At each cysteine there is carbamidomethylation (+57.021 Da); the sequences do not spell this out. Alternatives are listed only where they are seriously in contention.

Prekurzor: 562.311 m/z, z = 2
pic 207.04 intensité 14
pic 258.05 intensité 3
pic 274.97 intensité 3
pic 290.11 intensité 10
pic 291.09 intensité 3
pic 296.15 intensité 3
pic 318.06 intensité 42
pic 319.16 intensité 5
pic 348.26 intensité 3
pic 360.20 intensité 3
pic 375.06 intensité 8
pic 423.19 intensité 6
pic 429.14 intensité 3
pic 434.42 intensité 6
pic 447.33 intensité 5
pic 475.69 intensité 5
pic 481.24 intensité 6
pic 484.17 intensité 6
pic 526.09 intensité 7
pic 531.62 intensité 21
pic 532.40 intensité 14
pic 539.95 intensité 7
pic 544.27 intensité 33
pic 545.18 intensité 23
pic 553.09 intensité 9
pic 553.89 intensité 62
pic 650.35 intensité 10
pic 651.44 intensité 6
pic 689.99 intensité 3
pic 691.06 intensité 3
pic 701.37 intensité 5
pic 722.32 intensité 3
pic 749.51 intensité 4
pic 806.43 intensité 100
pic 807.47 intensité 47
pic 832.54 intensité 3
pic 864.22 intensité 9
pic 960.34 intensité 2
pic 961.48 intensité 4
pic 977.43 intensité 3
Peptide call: [Delta:H(2)C(2)]-YQGVNLYIK (good)
Calculated monoisotopic mass: 1122.6073 Da
Backbone bonds with an ion: 6 of 8
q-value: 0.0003
Protein: Polyadenylate-binding protein 4 (PABPC4, Q13310)
Protein positions: 291-299
Order not shown by the fragments: Y1-Q2, N5-L6
Assignments: [(290.11, "a2"), (318.06, "b2"), (375.06, "b3"), (423.19, "y3"), (553.09, "precursor-H2O++"), (650.35, "y5"), (701.37, "b6"), (749.51, "y6"), (806.43, "y7"), (807.47, "y7 M+1"), (864.22, "b7"), (960.34, "b8-NH3"), (977.43, "b8")]

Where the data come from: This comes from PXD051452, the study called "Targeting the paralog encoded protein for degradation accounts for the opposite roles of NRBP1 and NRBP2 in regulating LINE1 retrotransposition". The specimen is from Homo sapiens. Sample details: strain: MCF-7; material: cells; extract: immunoprecipitate, in-gel trypsin digest. Peptides were produced with trypsin as the protease. The fragment scans are low resolution (about ±0.5 m/z).